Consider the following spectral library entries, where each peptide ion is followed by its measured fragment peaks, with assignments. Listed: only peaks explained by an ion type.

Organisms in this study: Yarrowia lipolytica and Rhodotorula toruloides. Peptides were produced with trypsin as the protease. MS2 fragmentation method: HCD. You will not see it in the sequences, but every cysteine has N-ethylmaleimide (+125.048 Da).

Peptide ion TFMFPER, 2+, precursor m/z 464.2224
120.080|72 (immonium F)
175.118|69 (y(1))
221.127|820 (a(2))
227.102|11 (internal PE)
231.115|17 (b(2)-H2O)
249.122|260 (b(2))
251.120|73 (internal FM-CO)
279.115|30 (internal FM)
362.152|15 (b(3)-H2O)
380.163|45 (b(3))
384.187|67 (y(3)-NH3)
401.213|227 (y(3))
548.282|363 (y(4))
679.323|999 (y(5))
826.391|46 (y(6))
How sure: 0.99

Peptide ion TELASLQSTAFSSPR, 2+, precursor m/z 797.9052
120.080|437 (immonium F)
175.118|269 (y(1))
203.102|262 (a(2))
231.096|999 (b(2))
272.169|120 (y(2))
344.180|590 (b(3))
359.202|175 (y(3))
397.207|242 (b(4)-H2O)
415.214|132 (b(4))
446.235|168 (y(4))
484.241|210 (b(5)-H2O)
593.306|178 (y(5))
664.339|265 (y(6))
765.389|232 (y(7))
852.416|592 (y(8))
963.461|189 (y(9)-NH3)
980.478|632 (y(9))
1180.595|399 (y(11))
1251.634|180 (y(12))
How sure: 0.99

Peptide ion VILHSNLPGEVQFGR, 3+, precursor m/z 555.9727
110.070|81 (immonium H)
120.080|77 (immonium F)
155.080|259 (internal PG)
185.164|115 (a(2))
232.139|105 (y(2))
284.123|270 (internal PGE)
379.208|329 (y(3))
436.224|91 (y(8)-H2O^2)
445.229|999 (y(8)^2)
452.223|75 (internal LHSN)
463.302|74 (b(4))
489.254|72 (y(4)-H2O)
490.242|98 (y(4)-NH3)
507.267|606 (y(4))
530.793|102 (b(10)^2)
606.335|448 (y(5))
646.367|142 (b(6)-H2O)
664.377|436 (b(6))
727.385|70 (y(13)^2)
735.379|216 (y(6))
749.466|148 (a(7))
759.449|62 (b(7)-H2O)
777.460|963 (b(7))
792.399|642 (y(7))
889.451|687 (y(8))
931.535|72 (b(9))
1060.575|259 (b(10))
How sure: 0.99